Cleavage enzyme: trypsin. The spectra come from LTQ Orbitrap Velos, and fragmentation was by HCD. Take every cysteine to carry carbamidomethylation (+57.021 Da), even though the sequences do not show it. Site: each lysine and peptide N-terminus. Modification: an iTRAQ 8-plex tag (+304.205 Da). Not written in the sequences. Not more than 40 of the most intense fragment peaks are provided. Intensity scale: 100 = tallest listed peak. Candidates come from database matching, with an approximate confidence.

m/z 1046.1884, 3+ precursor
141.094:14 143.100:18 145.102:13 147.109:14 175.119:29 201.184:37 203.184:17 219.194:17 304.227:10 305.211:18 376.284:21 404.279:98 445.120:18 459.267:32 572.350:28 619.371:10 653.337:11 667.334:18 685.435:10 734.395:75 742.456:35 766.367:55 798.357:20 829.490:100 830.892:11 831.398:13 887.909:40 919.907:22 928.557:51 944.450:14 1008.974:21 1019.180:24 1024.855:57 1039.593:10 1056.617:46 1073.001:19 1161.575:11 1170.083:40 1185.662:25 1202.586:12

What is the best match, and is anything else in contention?
VTNDARENEM(+15.99)DENLEQVSGIIGNLR (confidence 99%)

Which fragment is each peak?
829.490: y8, 404.279: b1, 734.395: b4, 1024.855: precursor-CH4SO³⁺, 928.557: y9, 1056.617: y10, 742.456: y7, 459.267: y4, 175.119: y1, 572.350: y5, 1185.662: y11, 919.907: b13²⁺, 376.284: a1, 798.357: b11²⁺, 667.334: b9²⁺, 305.211: cleaved tag, 685.435: y6, 619.371: b3, 1039.593: y10-NH3